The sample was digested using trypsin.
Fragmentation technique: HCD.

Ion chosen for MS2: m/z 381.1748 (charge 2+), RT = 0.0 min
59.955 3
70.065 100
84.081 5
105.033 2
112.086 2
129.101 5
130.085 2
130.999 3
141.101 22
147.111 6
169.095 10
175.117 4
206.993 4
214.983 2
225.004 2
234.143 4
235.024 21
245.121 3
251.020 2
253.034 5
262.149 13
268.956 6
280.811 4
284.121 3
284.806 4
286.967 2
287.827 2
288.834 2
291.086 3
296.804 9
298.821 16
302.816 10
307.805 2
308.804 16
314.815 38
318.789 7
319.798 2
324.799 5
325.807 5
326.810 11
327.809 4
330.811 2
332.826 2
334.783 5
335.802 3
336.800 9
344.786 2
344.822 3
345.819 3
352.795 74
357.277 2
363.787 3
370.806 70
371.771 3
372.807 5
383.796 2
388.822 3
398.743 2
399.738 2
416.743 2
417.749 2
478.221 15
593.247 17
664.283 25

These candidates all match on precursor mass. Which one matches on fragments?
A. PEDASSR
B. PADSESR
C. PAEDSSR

B, peptide PADSESR.

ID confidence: strong
Assigned peaks: 70.065 (Imm-P), 112.086 (Imm-R-NH3), 141.101 (a2), 169.095 (b2), 175.117 (y1), 245.121 (y2-NH3), 262.149 (y2), 284.121 (b3), 478.221 (y4), 593.247 (y5), 664.283 (y6)